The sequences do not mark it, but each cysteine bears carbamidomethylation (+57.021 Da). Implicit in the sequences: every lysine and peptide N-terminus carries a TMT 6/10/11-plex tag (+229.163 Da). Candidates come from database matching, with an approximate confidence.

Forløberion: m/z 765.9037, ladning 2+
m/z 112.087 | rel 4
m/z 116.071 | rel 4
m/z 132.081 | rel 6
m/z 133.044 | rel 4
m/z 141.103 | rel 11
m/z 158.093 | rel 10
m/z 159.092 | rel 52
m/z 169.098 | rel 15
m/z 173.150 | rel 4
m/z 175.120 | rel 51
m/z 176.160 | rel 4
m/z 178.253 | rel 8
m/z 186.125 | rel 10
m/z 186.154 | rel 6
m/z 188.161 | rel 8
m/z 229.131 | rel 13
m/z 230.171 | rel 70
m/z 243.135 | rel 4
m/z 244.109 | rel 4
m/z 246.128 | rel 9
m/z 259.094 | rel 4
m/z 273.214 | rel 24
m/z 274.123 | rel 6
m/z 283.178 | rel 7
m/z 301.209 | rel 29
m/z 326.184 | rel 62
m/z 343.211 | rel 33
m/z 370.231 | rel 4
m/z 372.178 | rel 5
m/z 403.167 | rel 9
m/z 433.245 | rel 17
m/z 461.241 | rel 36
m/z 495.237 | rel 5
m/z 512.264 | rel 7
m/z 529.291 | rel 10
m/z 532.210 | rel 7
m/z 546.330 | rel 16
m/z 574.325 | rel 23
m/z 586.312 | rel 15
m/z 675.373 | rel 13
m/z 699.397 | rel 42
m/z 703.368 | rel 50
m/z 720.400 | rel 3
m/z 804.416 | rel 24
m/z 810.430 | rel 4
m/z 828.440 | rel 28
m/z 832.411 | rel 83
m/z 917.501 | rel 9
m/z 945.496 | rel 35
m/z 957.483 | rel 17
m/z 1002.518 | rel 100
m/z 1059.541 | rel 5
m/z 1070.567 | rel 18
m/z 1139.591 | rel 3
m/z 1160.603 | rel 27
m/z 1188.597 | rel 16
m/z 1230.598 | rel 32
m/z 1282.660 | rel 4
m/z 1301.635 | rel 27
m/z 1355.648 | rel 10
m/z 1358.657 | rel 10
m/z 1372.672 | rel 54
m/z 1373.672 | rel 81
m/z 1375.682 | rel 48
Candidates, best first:
1. ACLEELGWPAR: secure, 99%
PTMs: only the fixed ones
Molecular formula: C65[13C]4H108N17[15N]O19S
Calculated mass: 1529.7863 Da
Precursor mass error: +4.2 ppm
Matched intensity: 77%
Cleavages seen: 9 of 10
Species: Desulfitobacterium hafniense
Identified fragments: 112.087 (immonium R-NH3), 133.044 (immonium C(cam)), 141.103 (internal PA-CO), 158.093 (y1-NH3), 159.092 (immonium W), 169.098 (internal PA), 175.120 (y1), 229.131 (y2-NH3), 230.171 (tag ion), 243.135 (internal LE), 244.109 (internal GW), 246.128 (internal CL-CO), 259.094 (internal EE), 273.214 (a1), 274.123 (internal CL), 301.209 (b1), 326.184 (y3-NH3), 343.211 (y3), 372.178 (internal LEE), 403.167 (internal CLE), 433.245 (a2), 461.241 (b2), 512.264 (y4-NH3), 529.291 (y4), 532.210 (internal CLEE), 546.330 (a3), 574.325 (b3), 586.312 (y5), 675.373 (a4), 699.397 (y6), 703.368 (b4), 804.416 (a5), 810.430 (y7-H2O), 828.440 (y7), 832.411 (b5), 917.501 (a6), 945.496 (b6), 957.483 (y8), 1002.518 (b7), 1070.567 (y9), 1160.603 (a8), 1188.597 (b8), 1230.598 (y10)

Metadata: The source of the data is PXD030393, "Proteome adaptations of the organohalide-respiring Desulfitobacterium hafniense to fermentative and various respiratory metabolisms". Biological source: Desulfitobacterium hafniense DCB-2. Conditions of this sample: strain: DCB-2; material: cells; extract: OFF-Gel peptide fraction; fraction: 02. Proteins were proteolysed with trypsin. Acquisition: HCD on Orbitrap Fusion Lumos.